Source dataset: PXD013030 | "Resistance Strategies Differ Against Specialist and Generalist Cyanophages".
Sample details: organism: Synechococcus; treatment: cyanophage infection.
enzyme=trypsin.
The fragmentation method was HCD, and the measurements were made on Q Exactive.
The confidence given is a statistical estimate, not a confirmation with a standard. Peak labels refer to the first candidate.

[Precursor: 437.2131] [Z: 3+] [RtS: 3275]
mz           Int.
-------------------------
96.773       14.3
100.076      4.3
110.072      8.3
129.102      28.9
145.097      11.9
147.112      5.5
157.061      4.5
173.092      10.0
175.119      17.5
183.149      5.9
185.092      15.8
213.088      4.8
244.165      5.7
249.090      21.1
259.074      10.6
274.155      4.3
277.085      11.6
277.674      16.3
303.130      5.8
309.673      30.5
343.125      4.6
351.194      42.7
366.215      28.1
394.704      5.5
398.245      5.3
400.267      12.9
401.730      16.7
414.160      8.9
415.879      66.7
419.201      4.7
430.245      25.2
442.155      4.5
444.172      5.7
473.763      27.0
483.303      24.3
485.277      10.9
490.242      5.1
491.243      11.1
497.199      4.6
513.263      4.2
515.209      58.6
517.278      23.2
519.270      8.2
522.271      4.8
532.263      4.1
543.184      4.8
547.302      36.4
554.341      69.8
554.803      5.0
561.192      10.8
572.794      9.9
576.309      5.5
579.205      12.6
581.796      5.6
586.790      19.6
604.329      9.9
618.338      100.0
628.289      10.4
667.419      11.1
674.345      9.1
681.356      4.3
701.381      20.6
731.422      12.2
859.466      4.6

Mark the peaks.
618.338 → y5
554.341 → y5-CH4SO
415.879 → p-CH4SO+++
515.209 → b6-CH4SO
547.302 → y4
309.673 → y5++
129.102 → y1-H2O
366.215 → y6++
473.763 → y9++
430.245 → y8++
483.303 → y4-CH4SO
517.278 → y10++
249.090 → a2
401.730 → y7++
277.674 → y5-CH4SO++
400.267 → y3
579.205 → b6
731.422 → y6
277.085 → b2
485.277 → y10-CH4SO++
561.192 → b6-H2O
259.074 → b2-H2O
628.289 → b7-CH4SO
572.794 → y11-H2O++
303.130 → internal SSGA
244.165 → y2
444.172 → b5-CH4SO
581.796 → y11++
147.112 → y1
398.245 → y8-CH4SO++
213.088 → b2-CH4SO
274.155 → y4++

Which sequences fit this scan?
M(+15.99)ESSGAIAM(+15.99)RPK, very strong, 99%

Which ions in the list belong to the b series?
b2 and b6.